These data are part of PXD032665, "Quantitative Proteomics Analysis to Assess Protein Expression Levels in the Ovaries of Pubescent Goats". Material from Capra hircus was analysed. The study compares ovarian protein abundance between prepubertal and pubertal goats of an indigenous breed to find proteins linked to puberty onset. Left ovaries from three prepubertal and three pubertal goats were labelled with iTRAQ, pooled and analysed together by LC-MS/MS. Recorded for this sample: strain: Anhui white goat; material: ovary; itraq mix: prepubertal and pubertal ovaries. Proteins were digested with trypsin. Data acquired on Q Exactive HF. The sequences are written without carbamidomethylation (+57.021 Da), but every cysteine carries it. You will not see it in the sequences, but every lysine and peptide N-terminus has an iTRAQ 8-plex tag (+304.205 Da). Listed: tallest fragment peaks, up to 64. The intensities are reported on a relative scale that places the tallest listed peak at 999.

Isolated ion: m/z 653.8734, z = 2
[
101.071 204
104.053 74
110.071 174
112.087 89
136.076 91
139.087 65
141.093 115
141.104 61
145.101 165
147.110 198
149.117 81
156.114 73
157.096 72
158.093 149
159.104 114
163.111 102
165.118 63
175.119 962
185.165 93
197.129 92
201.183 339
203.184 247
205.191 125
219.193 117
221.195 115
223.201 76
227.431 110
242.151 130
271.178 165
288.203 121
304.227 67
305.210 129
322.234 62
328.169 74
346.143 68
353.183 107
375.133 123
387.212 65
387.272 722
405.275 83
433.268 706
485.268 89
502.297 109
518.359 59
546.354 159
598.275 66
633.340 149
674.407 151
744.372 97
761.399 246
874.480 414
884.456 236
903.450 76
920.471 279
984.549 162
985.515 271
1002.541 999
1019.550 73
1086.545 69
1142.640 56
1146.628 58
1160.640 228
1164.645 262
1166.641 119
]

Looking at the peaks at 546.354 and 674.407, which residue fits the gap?
The peaks are 128.053 apart, matching glutamine (Q) with residue mass 128.059.

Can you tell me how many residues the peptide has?
The peptide is 8 residues long.

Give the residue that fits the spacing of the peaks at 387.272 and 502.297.
The peaks are 115.025 apart, matching aspartate (D) with residue mass 115.027.

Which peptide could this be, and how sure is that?
QLQMDVIR
Estimated probability: 0.99
Alternative assignments: nothing close

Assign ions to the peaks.
* 175.119 = y1
* 288.203 = y2
* 387.272 = y3
* 502.297 = y4
* 633.340 = y5
* 761.399 = y6
* 874.480 = y7
* 433.268 = b1
* 546.354 = b2
* 674.407 = b3
* 920.471 = b5
* 1019.550 = b6
* 158.093 = y1-NH3
* 271.178 = y2-NH3
* 485.268 = y4-NH3
* 744.372 = y6-NH3
* 903.450 = b5-NH3
* 405.275 = a1
* 518.359 = a2
* 242.151 = internal-LQ
* 346.143 = internal-MDV
* 375.133 = internal-QMD
* 101.071 = Q immonium
* 104.053 = M immonium
* 112.087 = R-NH3 immonium
* 305.210 = cleaved tag

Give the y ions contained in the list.
y1, y2, y3, y4, y5, y6 and y7.

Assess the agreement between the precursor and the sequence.
Compared with the calculated m/z (653.8764), the error amounts to -4.5 ppm.

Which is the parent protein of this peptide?
Twinfilin-1 (TWF1, A0A452FT74), residues 327 to 334.